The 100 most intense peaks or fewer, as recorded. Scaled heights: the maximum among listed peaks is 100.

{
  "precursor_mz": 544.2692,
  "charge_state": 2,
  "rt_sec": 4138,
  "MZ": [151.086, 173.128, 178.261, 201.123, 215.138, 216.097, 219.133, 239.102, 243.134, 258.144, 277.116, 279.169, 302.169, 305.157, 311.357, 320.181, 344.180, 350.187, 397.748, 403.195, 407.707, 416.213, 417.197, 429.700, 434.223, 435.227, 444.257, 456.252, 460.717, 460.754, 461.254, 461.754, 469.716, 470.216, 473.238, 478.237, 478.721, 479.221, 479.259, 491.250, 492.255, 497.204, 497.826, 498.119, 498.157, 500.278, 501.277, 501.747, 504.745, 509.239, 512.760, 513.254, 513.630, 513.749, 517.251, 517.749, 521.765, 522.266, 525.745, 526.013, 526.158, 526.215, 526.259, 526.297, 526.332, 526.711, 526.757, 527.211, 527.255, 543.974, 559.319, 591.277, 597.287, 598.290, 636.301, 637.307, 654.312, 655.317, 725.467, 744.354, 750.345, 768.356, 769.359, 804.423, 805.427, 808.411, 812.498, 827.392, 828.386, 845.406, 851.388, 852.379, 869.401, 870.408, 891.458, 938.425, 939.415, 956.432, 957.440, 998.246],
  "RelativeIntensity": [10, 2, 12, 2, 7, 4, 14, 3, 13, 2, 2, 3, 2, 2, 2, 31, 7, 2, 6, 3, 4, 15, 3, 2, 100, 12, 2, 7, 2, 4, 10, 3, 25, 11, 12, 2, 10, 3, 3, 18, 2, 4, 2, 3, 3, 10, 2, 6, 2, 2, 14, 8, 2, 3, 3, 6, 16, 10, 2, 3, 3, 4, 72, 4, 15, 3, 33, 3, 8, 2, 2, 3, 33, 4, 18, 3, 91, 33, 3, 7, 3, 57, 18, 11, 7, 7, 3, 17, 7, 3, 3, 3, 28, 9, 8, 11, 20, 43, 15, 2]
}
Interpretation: IETFYNTSI
ID confidence: very high
Modified residues: none
Bonds covered: 7 of 8
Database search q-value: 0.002
Source protein: Eukaryotic initiation factor 4A-I (EIF4A1, P60842)
Species: Homo sapiens
Neutral mass: 1086.524 Da
Residues whose order the peaks leave open: I1-E2
Matched peaks:
y4+: 434.223
b5+: 654.312
b6+: 768.356
b8+: 956.432
b5+ 13C: 655.317
y5+: 597.287
y3+: 320.181
b7+: 869.401
b8-NH3+: 939.415
b6+ 13C: 769.359
b4+: 491.250
b5-H2O+: 636.301
y7-H2O+: 827.392
b8+ 13C: 957.440
y4-H2O+: 416.213
y2+: 219.133
b2+: 243.134
y4+ 13C: 435.227
b4-H2O+: 473.238
b8-H2O+: 938.425
b7+ 13C: 870.408
y6+: 744.354
a2+: 215.138
b3+: 344.180
y5+ 13C: 598.290
NT internal: 216.097
b5-H2O+ 13C: 637.307
b6-H2O+: 750.345
b7-H2O+: 851.388
y7+: 845.406
y4-NH3+: 417.197
b7-NH3+: 852.379
y3-H2O+: 302.169
b4+ 13C: 492.255
y2-H2O+: 201.123

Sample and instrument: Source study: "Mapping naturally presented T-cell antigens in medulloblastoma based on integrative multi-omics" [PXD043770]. Taxonomy: Homo sapiens. Experimental condition: material: brain tumor tissue; clinical group: medulloblastoma; extract: HLA class I immunoprecipitation (W6/32). Proteolytic digestion was not part of the sample preparation. The spectra come from Orbitrap Fusion Lumos, and fragmentation was by CID.